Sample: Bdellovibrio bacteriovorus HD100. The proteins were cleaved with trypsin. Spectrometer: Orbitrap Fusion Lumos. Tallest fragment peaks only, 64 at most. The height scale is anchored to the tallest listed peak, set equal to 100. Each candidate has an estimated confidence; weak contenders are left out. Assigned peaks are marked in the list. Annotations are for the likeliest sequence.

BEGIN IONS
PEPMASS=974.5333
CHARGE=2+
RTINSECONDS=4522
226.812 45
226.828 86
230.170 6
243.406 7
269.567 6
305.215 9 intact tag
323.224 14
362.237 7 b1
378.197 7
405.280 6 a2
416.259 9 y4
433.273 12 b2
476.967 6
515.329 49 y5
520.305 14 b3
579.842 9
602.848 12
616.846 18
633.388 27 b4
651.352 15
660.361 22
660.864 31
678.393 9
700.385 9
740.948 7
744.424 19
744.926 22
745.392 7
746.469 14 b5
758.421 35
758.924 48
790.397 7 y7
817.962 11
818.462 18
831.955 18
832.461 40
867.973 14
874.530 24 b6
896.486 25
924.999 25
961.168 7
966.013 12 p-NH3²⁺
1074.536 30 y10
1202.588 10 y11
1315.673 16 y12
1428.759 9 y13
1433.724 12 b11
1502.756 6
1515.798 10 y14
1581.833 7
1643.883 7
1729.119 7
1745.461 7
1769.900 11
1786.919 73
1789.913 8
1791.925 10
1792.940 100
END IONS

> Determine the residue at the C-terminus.
Arginine, R.

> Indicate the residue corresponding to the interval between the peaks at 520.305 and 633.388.
Subtraction gives 113.083, which matches the residue mass of leucine or isoleucine (L/I) (113.084).

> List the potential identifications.
1. (tmtpro)-GASLLQGNIC(cam)DVVAAR, near certain

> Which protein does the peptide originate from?
Uncharacterized protein (Bd2463, Q6MKD6), residues 169 to 184.

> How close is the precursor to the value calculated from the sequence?
With a calculated m/z of 974.5339, the error comes to -0.6 ppm.

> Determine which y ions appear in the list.
y4, y5, y7, y10, y11, y12, y13 and y14.

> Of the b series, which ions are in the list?
b1, b2, b3, b4, b5, b6 and b11.